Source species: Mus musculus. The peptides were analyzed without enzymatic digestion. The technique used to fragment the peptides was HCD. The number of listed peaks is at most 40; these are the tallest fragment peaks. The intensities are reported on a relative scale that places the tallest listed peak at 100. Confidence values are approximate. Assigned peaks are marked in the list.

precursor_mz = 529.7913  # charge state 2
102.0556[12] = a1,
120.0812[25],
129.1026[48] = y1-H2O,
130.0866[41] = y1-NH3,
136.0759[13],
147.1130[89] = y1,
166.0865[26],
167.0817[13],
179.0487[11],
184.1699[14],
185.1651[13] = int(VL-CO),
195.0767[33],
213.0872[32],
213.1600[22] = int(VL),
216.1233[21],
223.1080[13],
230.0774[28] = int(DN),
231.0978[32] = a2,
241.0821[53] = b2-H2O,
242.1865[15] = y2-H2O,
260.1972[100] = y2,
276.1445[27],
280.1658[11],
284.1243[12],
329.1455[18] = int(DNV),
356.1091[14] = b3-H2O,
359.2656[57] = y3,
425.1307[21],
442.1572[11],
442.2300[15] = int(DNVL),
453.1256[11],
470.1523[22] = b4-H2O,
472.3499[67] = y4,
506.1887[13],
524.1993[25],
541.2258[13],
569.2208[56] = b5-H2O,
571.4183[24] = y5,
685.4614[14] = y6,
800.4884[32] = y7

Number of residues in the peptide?
Peptide length = 9 residues.

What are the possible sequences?
1. EEDNVLVLK 0.99

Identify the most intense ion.
The peak at m/z 260.1972 belongs to y2, i.e. the last 2 residues (LK), charge 1+.